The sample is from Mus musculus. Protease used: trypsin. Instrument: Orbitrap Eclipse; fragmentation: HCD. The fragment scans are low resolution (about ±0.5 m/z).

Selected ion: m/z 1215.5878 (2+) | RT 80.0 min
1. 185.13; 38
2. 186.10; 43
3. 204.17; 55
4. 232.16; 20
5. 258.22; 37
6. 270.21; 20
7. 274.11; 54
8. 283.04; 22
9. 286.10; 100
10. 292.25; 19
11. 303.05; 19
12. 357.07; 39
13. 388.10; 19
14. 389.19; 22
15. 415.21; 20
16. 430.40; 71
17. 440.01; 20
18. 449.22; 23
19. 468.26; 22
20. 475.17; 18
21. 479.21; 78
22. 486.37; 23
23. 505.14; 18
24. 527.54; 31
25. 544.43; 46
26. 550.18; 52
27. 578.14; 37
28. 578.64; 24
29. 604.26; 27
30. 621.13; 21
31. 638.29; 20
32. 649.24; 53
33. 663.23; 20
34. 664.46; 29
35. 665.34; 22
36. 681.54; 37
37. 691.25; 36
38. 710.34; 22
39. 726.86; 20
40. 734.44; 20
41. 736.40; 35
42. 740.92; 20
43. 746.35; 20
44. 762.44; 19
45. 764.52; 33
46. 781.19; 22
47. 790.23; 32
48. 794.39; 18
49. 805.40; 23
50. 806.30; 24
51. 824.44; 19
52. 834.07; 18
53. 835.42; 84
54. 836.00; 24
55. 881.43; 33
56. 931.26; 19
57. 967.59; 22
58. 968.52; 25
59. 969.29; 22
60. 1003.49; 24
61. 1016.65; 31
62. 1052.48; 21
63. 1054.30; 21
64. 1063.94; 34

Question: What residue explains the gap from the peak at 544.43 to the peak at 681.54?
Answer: That is a gap of 137.11, so it matches histidine (H) (residue mass 137.06).

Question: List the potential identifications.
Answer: VWYEWAVTAPVC(+57.02)SSIHNPTGR
Confidence: 99%

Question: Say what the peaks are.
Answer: 232.16 -> y2 | 258.22 -> a2 | 286.10 -> b2 | 430.40 -> y4 | 449.22 -> b3 | 544.43 -> y5 | 578.14 -> b4 | 664.46 -> y6-17 | 681.54 -> y6 | 746.35 -> b5-18 | 764.52 -> b5 | 794.39 -> y7 | 834.07 -> y16(2+) | 835.42 -> b6 | 881.43 -> y8 | 968.52 -> y9

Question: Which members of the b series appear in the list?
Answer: b2, b3, b4, b5 and b6.

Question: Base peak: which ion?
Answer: The peak at m/z 286.10 comes from b2, that is, the first 2 residues (VW), charge 1+.

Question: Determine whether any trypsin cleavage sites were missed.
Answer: It has none.

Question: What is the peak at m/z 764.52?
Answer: The m/z 764.52 peak is b5, meaning the first 5 residues (VWYEW), charge 1+.